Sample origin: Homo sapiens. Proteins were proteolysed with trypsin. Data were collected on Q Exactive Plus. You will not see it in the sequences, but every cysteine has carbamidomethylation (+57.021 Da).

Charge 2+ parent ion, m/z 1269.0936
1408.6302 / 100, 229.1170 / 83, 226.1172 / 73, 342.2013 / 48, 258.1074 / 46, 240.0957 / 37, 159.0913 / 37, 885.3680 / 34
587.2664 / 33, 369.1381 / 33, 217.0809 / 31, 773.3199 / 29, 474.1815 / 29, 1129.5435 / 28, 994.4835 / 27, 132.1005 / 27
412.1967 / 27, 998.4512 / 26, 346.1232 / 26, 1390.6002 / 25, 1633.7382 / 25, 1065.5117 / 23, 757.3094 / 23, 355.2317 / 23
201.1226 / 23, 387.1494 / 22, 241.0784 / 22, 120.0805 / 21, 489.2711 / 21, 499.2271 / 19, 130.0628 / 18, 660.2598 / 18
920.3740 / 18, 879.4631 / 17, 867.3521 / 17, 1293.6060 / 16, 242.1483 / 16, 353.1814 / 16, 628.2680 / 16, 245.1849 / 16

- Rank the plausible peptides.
  VELFFKDDANNDPQWSEEQLI
ID confidence: firm
Other possibilities: n/a

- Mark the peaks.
  immonium F (120.0805); y1 (132.1005); immonium W (159.0913); a2 (201.1226); int. SE (217.0809); int. PQ (226.1172); b2 (229.1170); int. EQ-H2O (240.0957); int. QL (242.1483); y2 (245.1849); int. EQ (258.1074); b3 (342.2013); int. SEE (346.1232); y3-H2O (355.2317); int. EEQ-H2O (369.1381); int. EEQ (387.1494); int. PQW (412.1967); int. SEEQ (474.1815); b4 (489.2711); int. PQWS (499.2271); int. PQWSE (628.2680); int. PQWSEE (757.3094); b7 (879.4631); b8 (994.4835); b9 (1065.5117); y9 (1129.5435); b11 (1293.6060); b12 (1408.6302); b14 (1633.7382)

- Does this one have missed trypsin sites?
  1 in total, after K6.